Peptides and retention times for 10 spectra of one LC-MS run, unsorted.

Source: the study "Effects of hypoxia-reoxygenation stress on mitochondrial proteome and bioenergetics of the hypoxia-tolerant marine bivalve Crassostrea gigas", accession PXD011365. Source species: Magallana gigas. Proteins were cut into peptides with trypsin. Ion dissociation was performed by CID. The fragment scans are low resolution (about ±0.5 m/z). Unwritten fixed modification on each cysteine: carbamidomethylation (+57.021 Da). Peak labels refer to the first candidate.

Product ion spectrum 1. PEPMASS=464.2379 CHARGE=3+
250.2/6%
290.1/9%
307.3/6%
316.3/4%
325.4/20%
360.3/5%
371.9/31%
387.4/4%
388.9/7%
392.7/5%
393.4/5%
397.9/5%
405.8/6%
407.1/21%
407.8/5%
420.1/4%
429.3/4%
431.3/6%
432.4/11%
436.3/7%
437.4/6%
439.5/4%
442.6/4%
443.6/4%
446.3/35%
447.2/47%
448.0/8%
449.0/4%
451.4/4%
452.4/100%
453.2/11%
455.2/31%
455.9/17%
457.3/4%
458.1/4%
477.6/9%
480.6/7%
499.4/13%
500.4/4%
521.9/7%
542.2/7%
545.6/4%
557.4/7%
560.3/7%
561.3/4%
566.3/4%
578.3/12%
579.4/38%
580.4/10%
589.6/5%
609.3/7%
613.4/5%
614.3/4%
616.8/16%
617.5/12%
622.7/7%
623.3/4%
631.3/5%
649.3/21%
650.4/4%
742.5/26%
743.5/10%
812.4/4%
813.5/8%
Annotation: 290.1 [b7(2+) or y5(2+)], 325.4 [b8(2+)], 371.9 [y6(2+)], 407.1 [b9(2+) or y7(2+)], 431.3 [b6], 432.4 [y4], 560.3 [b7-H2O], 578.3 [b7], 579.4 [y5], 580.4 [y5+i], 616.8 [y12(2+)], 649.3 [b8], 650.4 [b8+i], 742.5 [y6], 743.5 [y6+i], 812.4 [b9], 813.5 [y7]
Top candidate: ASSGGAFAYFTALK
ID confidence: high, 99%
Alternatives: none
RT (min): 108.1

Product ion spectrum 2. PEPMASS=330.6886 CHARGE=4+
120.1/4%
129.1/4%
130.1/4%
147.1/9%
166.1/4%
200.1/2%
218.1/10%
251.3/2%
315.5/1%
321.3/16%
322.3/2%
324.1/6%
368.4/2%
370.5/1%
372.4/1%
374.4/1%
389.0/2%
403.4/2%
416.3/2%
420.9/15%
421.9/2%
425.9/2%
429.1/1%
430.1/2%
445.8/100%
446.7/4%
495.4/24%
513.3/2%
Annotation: 129.1 [y1-H2O], 147.1 [y1], 166.1 [y3(2+)], 218.1 [y2], 368.4 [b9(3+)], 389.0 [b6(2+)], 445.8 [b7(2+)], 495.4 [b8(2+)]
Top candidate: FKDRDDLVIAK
ID confidence: high, 99%
Alternatives: none
RT (min): 37.9

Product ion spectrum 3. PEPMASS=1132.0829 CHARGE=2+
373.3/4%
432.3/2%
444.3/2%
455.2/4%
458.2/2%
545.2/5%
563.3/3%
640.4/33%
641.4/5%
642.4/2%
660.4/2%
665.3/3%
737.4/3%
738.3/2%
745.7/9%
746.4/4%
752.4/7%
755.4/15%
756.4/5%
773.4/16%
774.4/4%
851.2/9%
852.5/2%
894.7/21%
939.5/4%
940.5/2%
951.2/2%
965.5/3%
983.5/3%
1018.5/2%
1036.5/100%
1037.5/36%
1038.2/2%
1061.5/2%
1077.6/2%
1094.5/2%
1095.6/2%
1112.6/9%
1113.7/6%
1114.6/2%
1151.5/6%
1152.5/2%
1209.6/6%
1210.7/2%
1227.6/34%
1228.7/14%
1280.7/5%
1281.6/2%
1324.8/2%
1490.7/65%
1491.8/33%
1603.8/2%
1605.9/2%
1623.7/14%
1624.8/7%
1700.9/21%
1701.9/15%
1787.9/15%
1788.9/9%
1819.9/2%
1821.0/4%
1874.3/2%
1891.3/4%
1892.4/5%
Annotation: 373.3 [y3], 444.3 [y4], 458.2 [b5-H2O], 545.2 [b6-H2O], 563.3 [b6], 640.4 [y6], 641.4 [y6+i], 660.4 [b7], 745.7 [y14(2+)], 755.4 [y7 or b8-H2O], 773.4 [b8], 774.4 [b8+i], 851.2 [y16(2+)], 852.5 [b9-H2O], 894.7 [y17(2+)], 939.5 [y9], 940.5 [y9+i], 951.2 [y18(2+)], 965.5 [b10-H2O], 983.5 [b10], 1018.5 [y10-H2O], 1036.5 [y10], 1037.5 [y10+i], 1094.5 [b11-H2O], 1095.6 [b11-H2O+i], 1112.6 [b11], 1113.7 [b11+i], 1151.5 [y11], 1152.5 [y11+i], 1209.6 [b12-H2O], 1210.7 [b12-H2O+i], 1227.6 [b12], 1228.7 [b12+i], 1280.7 [y12], 1281.6 [y12+i], 1490.7 [y14], 1491.8 [y14+i], 1603.8 [y15], 1623.7 [b16], 1624.8 [b16+i], 1700.9 [y16], 1701.9 [y16+i], 1787.9 [y17], 1788.9 [y17+i], 1819.9 [b18]
Top candidate: GGTFISPIPLEDPPSDPVAPTR
ID confidence: high, 99%
Alternatives: none
RT (min): 118.3

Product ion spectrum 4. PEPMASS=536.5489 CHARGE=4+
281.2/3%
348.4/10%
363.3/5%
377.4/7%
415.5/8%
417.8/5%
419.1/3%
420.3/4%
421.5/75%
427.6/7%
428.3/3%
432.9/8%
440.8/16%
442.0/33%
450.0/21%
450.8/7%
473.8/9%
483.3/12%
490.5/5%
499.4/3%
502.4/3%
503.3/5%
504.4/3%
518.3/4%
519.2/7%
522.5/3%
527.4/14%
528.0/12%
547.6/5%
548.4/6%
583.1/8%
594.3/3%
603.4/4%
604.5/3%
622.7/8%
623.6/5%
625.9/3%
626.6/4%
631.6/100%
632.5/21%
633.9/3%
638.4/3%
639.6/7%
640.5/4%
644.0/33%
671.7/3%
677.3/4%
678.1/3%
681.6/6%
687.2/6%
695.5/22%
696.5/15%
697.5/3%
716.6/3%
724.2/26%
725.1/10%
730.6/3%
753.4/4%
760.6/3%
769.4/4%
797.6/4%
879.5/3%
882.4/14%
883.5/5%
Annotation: 421.5 [y11(3+)], 442.0 [b7(2+)], 502.4 [y4], 527.4 [b4], 583.1 [y10(2+)], 603.4 [y5], 631.6 [y11(2+)], 716.6 [y6], 753.4 [b6], 879.5 [y7], 882.4 [b7], 883.5 [b7+i]
Top candidate: LIHYPEEPATLYLTNLKK
ID confidence: high, 99%
Alternatives: none
RT (min): 90.6

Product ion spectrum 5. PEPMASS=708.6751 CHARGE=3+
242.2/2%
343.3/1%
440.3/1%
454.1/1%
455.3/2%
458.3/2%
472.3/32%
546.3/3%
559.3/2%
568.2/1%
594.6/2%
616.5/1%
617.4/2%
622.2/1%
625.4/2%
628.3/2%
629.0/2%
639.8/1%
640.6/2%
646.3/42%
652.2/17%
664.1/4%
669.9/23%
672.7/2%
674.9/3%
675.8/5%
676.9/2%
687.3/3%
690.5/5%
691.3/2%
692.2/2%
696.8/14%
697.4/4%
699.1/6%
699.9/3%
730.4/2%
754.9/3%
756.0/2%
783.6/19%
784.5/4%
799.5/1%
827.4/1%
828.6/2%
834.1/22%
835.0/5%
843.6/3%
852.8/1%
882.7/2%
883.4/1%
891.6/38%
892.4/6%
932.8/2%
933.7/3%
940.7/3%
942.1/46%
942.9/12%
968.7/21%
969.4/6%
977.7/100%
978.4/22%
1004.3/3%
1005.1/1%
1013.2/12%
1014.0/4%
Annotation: 546.3 [y5], 652.2 [y19(3+)], 669.9 [y20-H2O(3+)], 674.9 [y13(2+)], 675.8 [y20(3+)], 754.9 [y14(2+)], 783.6 [y15(2+)], 834.1 [y16(2+)], 891.6 [y17(2+)], 942.1 [y18(2+)], 968.7 [y19-H2O(2+)], 977.7 [y19(2+)], 1013.2 [y20(2+)]
Top candidate: VAATDTGCVDVESGSESALKK
ID confidence: high, 99%
Alternatives: none
RT (min): 54.1

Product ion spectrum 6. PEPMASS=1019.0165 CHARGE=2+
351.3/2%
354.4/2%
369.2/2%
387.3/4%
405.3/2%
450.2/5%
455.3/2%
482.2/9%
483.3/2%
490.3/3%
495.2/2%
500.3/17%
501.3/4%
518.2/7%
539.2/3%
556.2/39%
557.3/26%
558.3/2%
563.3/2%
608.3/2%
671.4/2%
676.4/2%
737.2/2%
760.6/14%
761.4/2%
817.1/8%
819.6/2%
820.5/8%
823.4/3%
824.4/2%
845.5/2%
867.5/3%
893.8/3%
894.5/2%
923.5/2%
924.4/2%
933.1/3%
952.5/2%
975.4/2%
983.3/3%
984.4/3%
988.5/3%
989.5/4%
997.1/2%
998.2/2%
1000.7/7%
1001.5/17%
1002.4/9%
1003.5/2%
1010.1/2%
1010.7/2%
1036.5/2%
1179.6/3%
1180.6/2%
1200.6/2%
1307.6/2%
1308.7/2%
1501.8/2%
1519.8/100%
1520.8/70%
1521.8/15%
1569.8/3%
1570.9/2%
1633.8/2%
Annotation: 387.3 [b4-H2O], 450.2 [y4], 490.3 [a5], 500.3 [b5-H2O], 501.3 [b5-H2O+i], 518.2 [b5], 563.3 [y5], 676.4 [y6], 760.6 [y13(2+)], 817.1 [y14(2+)], 823.4 [y7], 824.4 [y7+i], 867.5 [y15(2+)], 933.1 [y16(2+)], 952.5 [y8], 1179.6 [y10], 1180.6 [y10+i], 1307.6 [y11], 1308.7 [y11+i], 1519.8 [y13], 1520.8 [y13+i], 1569.8 [b14-H2O]
Top candidate: ATMTIPDQNLEFLISESK
ID confidence: high, 99%
Alternatives: none
RT (min): 132.0

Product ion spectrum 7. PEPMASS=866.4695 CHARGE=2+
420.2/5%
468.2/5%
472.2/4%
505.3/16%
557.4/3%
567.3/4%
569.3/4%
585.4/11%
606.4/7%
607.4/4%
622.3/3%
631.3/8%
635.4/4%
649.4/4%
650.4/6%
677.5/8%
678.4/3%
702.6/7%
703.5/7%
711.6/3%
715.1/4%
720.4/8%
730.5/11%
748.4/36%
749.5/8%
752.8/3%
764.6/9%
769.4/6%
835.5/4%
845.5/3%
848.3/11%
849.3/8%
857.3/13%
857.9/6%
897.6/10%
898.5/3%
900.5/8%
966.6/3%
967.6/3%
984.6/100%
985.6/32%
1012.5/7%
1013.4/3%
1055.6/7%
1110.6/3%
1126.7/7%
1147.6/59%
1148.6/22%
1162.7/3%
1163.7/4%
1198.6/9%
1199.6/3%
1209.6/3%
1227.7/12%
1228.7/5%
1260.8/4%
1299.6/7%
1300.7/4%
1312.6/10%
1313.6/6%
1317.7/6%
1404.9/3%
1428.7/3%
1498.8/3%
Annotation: 472.2 [b5], 505.3 [y4], 557.4 [a6], 567.3 [b6-H2O], 585.4 [b6], 606.4 [y5], 607.4 [y5+i], 677.5 [y6], 678.4 [y6+i], 720.4 [a7], 730.5 [b7-H2O], 748.4 [b7], 749.5 [b7+i], 845.5 [b8], 857.3 [precursor-H2O(2+)], 966.6 [y9-H2O], 967.6 [y9-NH3], 984.6 [y9], 985.6 [y9+i], 1055.6 [b10], 1126.7 [b11], 1147.6 [y10], 1148.6 [y10+i], 1209.6 [b12-H2O], 1227.7 [b12], 1228.7 [b12+i], 1260.8 [y11], 1317.7 [y12], 1404.9 [y13]
Top candidate: LDVSGIYPPIATPFNK
ID confidence: high, 99%
Alternatives: none
RT (min): 129.4

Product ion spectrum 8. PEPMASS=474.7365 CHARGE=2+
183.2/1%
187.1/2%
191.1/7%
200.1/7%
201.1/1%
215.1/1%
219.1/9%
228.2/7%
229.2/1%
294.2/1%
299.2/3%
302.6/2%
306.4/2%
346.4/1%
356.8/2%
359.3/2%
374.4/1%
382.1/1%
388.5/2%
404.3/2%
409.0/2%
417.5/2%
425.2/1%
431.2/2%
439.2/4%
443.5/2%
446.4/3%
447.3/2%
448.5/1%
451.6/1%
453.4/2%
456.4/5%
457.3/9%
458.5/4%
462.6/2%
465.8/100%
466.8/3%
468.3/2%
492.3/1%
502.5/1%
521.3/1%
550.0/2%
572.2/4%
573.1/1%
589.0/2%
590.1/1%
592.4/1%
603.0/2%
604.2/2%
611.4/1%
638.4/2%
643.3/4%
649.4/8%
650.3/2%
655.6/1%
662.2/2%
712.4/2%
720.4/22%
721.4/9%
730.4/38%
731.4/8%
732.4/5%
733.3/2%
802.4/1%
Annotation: 191.1 [a2], 219.1 [b2], 439.2 [y7(2+)], 465.8 [precursor-H2O(2+)], 572.2 [y4], 573.1 [y4+i], 643.3 [y5], 712.4 [y6-H2O], 730.4 [y6], 731.4 [y6+i]
Top candidate: AFSAFMFK
ID confidence: high, 99%
Alternatives: none
RT (min): 98.5

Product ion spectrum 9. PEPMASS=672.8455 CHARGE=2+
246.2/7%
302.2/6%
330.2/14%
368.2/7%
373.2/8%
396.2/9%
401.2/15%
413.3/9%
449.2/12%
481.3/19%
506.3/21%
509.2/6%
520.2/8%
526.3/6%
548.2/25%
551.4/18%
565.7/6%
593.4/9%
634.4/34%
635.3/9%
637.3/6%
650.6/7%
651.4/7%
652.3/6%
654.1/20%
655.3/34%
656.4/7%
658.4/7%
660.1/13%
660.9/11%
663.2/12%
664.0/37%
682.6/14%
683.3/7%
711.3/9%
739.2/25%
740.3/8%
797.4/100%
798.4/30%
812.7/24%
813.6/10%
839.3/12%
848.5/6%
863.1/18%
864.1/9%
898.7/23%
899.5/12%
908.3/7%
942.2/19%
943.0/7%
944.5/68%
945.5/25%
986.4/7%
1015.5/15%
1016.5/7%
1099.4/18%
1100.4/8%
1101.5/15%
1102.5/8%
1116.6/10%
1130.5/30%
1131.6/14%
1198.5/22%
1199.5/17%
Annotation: 246.2 [y2], 302.2 [a3], 330.2 [b3], 401.2 [b4], 506.3 [y4], 520.2 [a5], 548.2 [b5], 565.7 [y9(2+)], 634.4 [y5], 635.3 [y5+i], 664.0 [precursor-H2O(2+)], 683.3 [a6], 711.3 [b6], 797.4 [y6], 798.4 [y6+i], 839.3 [b7], 944.5 [y7], 945.5 [y7+i], 986.4 [b8], 1015.5 [y8], 1016.5 [y8+i], 1099.4 [b9], 1100.4 [b9+i], 1130.5 [y9], 1131.6 [y9+i], 1198.5 [b10], 1199.5 [b10+i]
Top candidate: VDDAFYQFLVK
ID confidence: high, 99%
Alternatives: none
RT (min): 129.4

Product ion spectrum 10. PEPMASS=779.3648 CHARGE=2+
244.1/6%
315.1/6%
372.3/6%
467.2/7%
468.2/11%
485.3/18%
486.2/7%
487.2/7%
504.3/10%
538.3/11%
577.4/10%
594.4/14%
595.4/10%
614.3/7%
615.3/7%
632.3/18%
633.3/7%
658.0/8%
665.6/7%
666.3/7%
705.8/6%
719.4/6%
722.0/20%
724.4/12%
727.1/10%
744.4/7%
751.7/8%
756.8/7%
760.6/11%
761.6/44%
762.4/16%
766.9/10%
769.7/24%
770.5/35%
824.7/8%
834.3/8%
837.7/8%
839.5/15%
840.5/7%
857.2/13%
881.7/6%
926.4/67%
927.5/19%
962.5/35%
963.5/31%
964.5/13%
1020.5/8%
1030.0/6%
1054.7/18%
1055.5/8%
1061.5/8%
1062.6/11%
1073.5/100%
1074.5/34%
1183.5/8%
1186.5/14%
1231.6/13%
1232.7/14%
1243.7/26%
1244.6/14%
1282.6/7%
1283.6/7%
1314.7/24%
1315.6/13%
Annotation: 244.1 [b2], 315.1 [b3], 372.3 [b4], 467.2 [b5-H2O], 468.2 [b5-NH3], 485.3 [b5], 486.2 [b5+i], 538.3 [y4], 614.3 [b6-H2O], 615.3 [b6-NH3], 632.3 [b6], 633.3 [b6+i], 658.0 [y11(2+)], 719.4 [b7], 722.0 [y12(2+)], 724.4 [y5], 770.5 [precursor-H2O(2+)], 834.3 [b8], 839.5 [y6], 840.5 [y6+i], 926.4 [y7], 927.5 [y7+i], 1020.5 [b9], 1073.5 [y8], 1074.5 [y8+i], 1183.5 [b10], 1186.5 [y9], 1243.7 [y10], 1244.6 [y10+i], 1282.6 [b11], 1283.6 [b11+i], 1314.7 [y11], 1315.6 [y11+i]
Top candidate: DQAGLFSDWYVEK
ID confidence: high, 99%
Alternatives: none
RT (min): 134.3